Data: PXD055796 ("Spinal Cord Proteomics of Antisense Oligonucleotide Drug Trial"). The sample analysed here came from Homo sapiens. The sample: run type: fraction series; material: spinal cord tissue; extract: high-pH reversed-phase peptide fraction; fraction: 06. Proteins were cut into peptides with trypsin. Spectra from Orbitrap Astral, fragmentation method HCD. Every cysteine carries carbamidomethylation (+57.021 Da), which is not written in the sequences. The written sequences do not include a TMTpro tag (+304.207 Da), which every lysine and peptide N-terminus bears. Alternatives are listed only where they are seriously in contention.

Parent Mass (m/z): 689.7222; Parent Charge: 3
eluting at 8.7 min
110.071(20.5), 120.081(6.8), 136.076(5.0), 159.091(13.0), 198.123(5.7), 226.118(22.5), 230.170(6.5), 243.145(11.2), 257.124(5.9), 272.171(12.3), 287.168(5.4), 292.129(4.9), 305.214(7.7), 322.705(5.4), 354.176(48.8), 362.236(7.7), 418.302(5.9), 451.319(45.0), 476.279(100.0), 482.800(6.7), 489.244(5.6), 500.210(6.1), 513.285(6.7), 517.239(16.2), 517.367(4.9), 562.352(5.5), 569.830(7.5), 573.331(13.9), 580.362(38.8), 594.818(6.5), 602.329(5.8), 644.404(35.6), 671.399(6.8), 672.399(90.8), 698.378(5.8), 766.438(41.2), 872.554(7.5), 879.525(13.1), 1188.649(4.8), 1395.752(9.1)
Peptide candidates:
1. GNPVPQQYLWEK - firm, 99%
PTMs: only the fixed ones | Theoretical neutral mass: 2066.1446 Da | Error: +0.1 ppm | Cleavages seen: 8 of 11 | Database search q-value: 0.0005 | Protein's organism: Homo sapiens | Measured neutral mass: 2066.145 Da
Interpreted peaks:
110.071(20.5) "n/a", 120.081(6.8) "n/a", 136.076(5.0) "Y immonium", 159.091(13.0) "W immonium", 198.123(5.7) "int(PQ-CO)", 226.118(22.5) "int(PQ)", 230.170(6.5) "n/a", 243.145(11.2) "n/a", 257.124(5.9) "int(QQ)", 272.171(12.3) "n/a", 287.168(5.4) "n/a", 292.129(4.9) "int(QY)", 305.214(7.7) "cleaved tag", 322.705(5.4) "n/a", 354.176(48.8) "int(PQQ)", 362.236(7.7) "b1", 418.302(5.9) "n/a", 451.319(45.0) "y1", 476.279(100.0) "b2", 482.800(6.7) "n/a", 489.244(5.6) "n/a", 500.210(6.1) "n/a", 513.285(6.7) "y5-NH3^2", 517.239(16.2) "int(PQQY)", 517.367(4.9) "n/a", 562.352(5.5) "y2-H2O", 569.830(7.5) "n/a", 573.331(13.9) "b3", 580.362(38.8) "y2", 594.818(6.5) "n/a", 602.329(5.8) "n/a", 644.404(35.6) "a4", 671.399(6.8) "n/a", 672.399(90.8) "b4", 698.378(5.8) "y8^2", 766.438(41.2) "y3", 872.554(7.5) "n/a", 879.525(13.1) "y4", 1188.649(4.8) "n/a", 1395.752(9.1) "y8"